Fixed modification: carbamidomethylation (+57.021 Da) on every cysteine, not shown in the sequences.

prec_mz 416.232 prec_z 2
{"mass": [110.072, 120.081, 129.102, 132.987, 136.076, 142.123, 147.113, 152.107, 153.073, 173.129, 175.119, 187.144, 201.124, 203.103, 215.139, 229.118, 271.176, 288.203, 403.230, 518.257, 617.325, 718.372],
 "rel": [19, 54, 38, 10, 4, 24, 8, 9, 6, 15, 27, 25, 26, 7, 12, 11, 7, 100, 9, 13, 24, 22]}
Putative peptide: LTVDDIR (very strong)
Calculated monoisotopic mass: 830.4498 Da
Intensity explained: 62%
Bonds covered: 6 of 6
Neutral mass: 830.449 Da
Residues whose order the peaks leave open: none
Explained peaks: 175.119 y1, 288.203 y2, 403.230 y3, 518.257 y4, 617.325 y5, 718.372 y6, 215.139 b2, 271.176 y2-NH3, 187.144 a2, 173.129 int. TV-CO, 201.124 int. TV, 229.118 int. DI

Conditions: Taxon: Rattus norvegicus. Experimental condition: method: nanoLC-MS/MS, data-dependent acquisition, label-free. The protein sample was treated with trypsin for digestion.